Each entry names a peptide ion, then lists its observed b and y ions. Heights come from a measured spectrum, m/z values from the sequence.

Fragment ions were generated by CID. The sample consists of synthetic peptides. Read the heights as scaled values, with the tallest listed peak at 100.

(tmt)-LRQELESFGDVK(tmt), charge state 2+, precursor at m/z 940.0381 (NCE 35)
343.254(2) (b1+)
376.276(14) (y1+)
475.344(82) (y2+)
499.355(4) (b2+)
590.371(2) (y3+)
627.414(3) (b3+)
645.356(1) (b9++)
647.393(6) (y4+)
702.870(25) (b10++)
752.404(2) (b11++)
756.457(12) (b4+)
768.915(2) (y11++)
794.461(4) (y5+)
869.541(4) (b5+)
881.493(24) (y6+)
998.583(20) (b6+)
1010.536(4) (y7+)
1085.615(2) (b7+)
1123.620(12) (y8+)
1232.684(3) (b8+)
1252.662(2) (y9+)
1289.705(3) (b9+)
1380.721(4) (y10+)
1404.732(100) (b10+)
1503.800(8) (b11+)

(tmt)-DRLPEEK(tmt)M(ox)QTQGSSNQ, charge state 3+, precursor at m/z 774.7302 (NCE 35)
345.197(25) (b1+)
420.742(25) (b5++)
485.264(25) (b6++)
663.893(25) (b7++)
721.311(25) (y7+)
741.856(100) (y11++)
915.993(25) (b11++)
989.497(50) (y15++)
1088.557(50) (b15++)

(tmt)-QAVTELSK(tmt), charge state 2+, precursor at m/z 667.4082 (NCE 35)
358.229(70) (b1+)
376.276(78) (y1+)
429.266(65) (b2+)
463.308(42) (y2+)
488.797(3) (y7++)
528.334(71) (b3+)
576.392(52) (y3+)
629.382(22) (b4+)
705.434(24) (y4+)
758.425(52) (b5+)
806.482(91) (y5+)
871.509(27) (b6+)
905.551(43) (y6+)
958.541(41) (b7+)
976.588(100) (y7+)

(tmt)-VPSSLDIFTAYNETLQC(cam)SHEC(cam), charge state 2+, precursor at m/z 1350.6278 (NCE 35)
445.150(6) (y3+)
513.323(3) (b3+)
532.182(6) (y4+)
600.355(6) (b4+)
692.213(16) (y5+)
713.440(9) (b5+)
720.780(1) (y11++)
756.298(3) (y12++)
806.822(1) (y13++)
820.271(8) (y6+)
828.466(66) (b6+)
933.355(12) (y7+)
936.898(3) (y15++)
941.551(27) (b7+)
994.412(3) (y16++)
1034.403(23) (y8+)
1050.954(2) (y17++)
1088.619(29) (b8+)
1094.470(2) (y18++)
1137.986(2) (y19++)
1163.446(11) (y9+)
1186.512(21) (y20++)
1189.667(21) (b9+)
1197.086(22) (b19++)
1260.704(31) (b10+)
1261.607(100) (b20++)
1277.489(28) (y10+)
1423.767(23) (b11+)
1440.552(29) (y11+)
1511.589(20) (y12+)
1537.810(12) (b12+)
1612.637(20) (y13+)
1666.853(16) (b13+)
1759.705(20) (y14+)
1767.900(11) (b14+)
1872.789(24) (y15+)
1880.984(13) (b15+)
1987.816(6) (y16+)

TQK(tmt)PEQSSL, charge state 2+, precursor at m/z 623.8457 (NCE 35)
219.134(1) (y2+)
230.114(7) (b2+)
306.166(2) (y3+)
434.225(4) (y4+)
471.266(16) (b6++)
509.293(14) (y7++)
514.782(29) (b7++)
558.298(39) (b8++)
563.267(1) (y5+)
573.322(2) (y8++)
587.371(100) (b3+)
660.320(79) (y6+)
813.467(5) (b5+)
941.525(9) (b6+)
1017.578(17) (y7+)

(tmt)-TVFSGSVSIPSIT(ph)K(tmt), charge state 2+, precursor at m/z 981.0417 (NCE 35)
331.218(8) (b1+)
376.276(63) (y1+)
430.286(15) (b2+)
527.791(2) (y7++)
557.290(5) (y2+)
577.355(34) (b3+)
664.387(20) (b4+)
670.374(6) (y3+)
692.868(7) (y11++)
721.408(19) (b5+)
757.406(51) (y4+)
766.402(3) (y12++)
808.440(31) (b6+)
815.936(11) (y13++)
854.459(100) (y5+)
907.509(56) (b7+)
967.543(5) (y6+)
994.541(38) (b8+)
1054.575(23) (y7+)
1107.625(90) (b9+)
1153.643(7) (y8+)
1204.677(14) (b10+)
1240.675(4) (y9+)
1291.710(11) (b11+)
1297.697(7) (y10+)
1384.729(5) (y11+)
1404.794(14) (b12+)
1531.797(6) (y12+)
1585.808(9) (b13+)
1630.865(2) (y13+)

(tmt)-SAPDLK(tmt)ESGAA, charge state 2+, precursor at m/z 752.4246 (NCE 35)
317.202(12) (b1+)
388.239(23) (b2+)
485.292(2) (b3+)
535.834(17) (b6++)
558.809(4) (y9++)
594.327(2) (y10++)
600.319(100) (b4+)
643.871(18) (b8++)
672.382(24) (b9++)
707.901(53) (b10++)
713.403(5) (b5+)
791.446(7) (y6+)
904.530(69) (y7+)
1019.557(4) (y8+)
1070.661(1) (b6+)
1116.610(46) (y9+)
1187.647(13) (y10+)
1199.704(1) (b7+)

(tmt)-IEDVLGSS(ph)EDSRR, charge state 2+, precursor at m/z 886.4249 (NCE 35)
331.220(5) (y2+)
343.254(10) (b1+)
415.164(2) (y6++)
418.252(27) (y3+)
458.680(4) (y7++)
472.297(24) (b2+)
487.190(3) (y8++)
533.279(8) (y4+)
587.324(100) (b3+)
593.267(5) (y10++)
662.322(5) (y5+)
686.392(14) (b4+)
715.301(3) (y12++)
799.476(30) (b5+)
829.320(96) (y6+)
856.498(30) (b6+)
916.352(2) (y7+)
943.530(13) (b7+)
973.373(15) (y8+)
1086.458(9) (y9+)
1110.528(1) (b8+)
1185.526(44) (y10+)
1239.571(4) (b9+)
1300.553(9) (y11+)
1354.598(19) (b10+)
1429.595(4) (y12+)
1441.630(2) (b11+)
1597.731(9) (b12+)

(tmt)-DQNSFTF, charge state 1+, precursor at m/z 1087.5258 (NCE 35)
345.197(13) (b1+)
473.256(14) (b2+)
587.299(24) (b3+)
674.331(43) (b4+)
743.336(3) (y6+)
821.399(83) (b5+)
922.447(100) (b6+)

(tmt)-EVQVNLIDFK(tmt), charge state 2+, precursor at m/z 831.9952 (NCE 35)
359.213(16) (b1+)
376.276(18) (y1+)
458.281(14) (b2+)
523.344(100) (y2+)
586.340(32) (b3+)
638.371(24) (y3+)
685.408(22) (b4+)
751.455(16) (y4+)
799.451(25) (b5+)
864.539(11) (y5+)
912.535(26) (b6+)
978.582(29) (y6+)
1025.619(22) (b7+)
1077.651(19) (y7+)
1140.646(95) (b8+)
1205.709(15) (y8+)
1287.715(8) (b9+)
1304.778(16) (y9+)

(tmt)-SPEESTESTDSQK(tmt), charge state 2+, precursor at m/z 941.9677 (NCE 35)
317.202(11) (b1+)
376.276(15) (y1+)
414.255(1) (b2+)
447.740(3) (y6++)
504.334(2) (y2+)
543.298(7) (b3+)
591.366(76) (y3+)
670.823(4) (y10++)
672.340(23) (b4+)
706.393(11) (y4+)
759.372(9) (b5+)
783.870(23) (y12++)
807.441(9) (y5+)
860.420(4) (b6+)
894.473(31) (y6+)
989.462(20) (b7+)
1023.516(13) (y7+)
1076.495(3) (b8+)
1124.563(9) (y8+)
1177.542(3) (b9+)
1211.595(24) (y9+)
1292.569(100) (b10+)
1340.638(12) (y10+)
1379.601(2) (b11+)
1469.680(4) (y11+)
1507.660(6) (b12+)
1566.733(52) (y12+)

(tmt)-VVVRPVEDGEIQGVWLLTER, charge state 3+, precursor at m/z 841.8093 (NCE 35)
329.239(6) (b1+)
342.242(5) (b4++)
405.209(3) (y3+)
428.307(5) (b2+)
440.303(2) (b6++)
504.824(6) (b7++)
518.293(4) (y4+)
527.375(5) (b3+)
562.337(100) (b8++)
590.848(5) (b9++)
607.848(1) (y10++)
631.377(8) (y5+)
655.369(29) (b10++)
683.477(3) (b4+)
700.880(2) (y12++)
711.911(8) (b11++)
758.394(1) (y13++)
775.941(17) (b12++)
780.529(1) (b5+)
804.451(24) (b13++)
817.457(16) (y6+)
822.915(3) (y14++)
853.986(22) (b14++)
879.598(1) (b6+)
916.525(5) (y7+)
920.976(2) (y16++)
947.025(13) (b15++)
973.547(19) (y8+)
999.026(2) (y17++)
1003.567(13) (b16++)
1008.640(1) (b7+)
1048.560(3) (y18++)
1060.109(5) (b17++)
1098.095(14) (y19++)
1101.605(11) (y9+)
1110.633(2) (b18++)
1123.667(4) (b8+)
1175.154(6) (b19++)
1214.689(8) (y10+)
1309.731(4) (b10+)
1400.753(31) (y12+)
1422.815(2) (b11+)
1515.780(3) (y13+)
1706.964(1) (b14+)
1840.944(1) (y16+)

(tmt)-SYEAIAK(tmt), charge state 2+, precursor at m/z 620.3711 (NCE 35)
316.221(2) (y4++)
317.202(26) (b1+)
376.276(85) (y1+)
447.313(100) (y2+)
462.274(9) (y6++)
480.266(29) (b2+)
560.397(57) (y3+)
609.308(90) (b3+)
631.434(70) (y4+)
680.345(61) (b4+)
760.477(44) (y5+)
793.429(78) (b5+)
864.466(55) (b6+)
923.540(44) (y6+)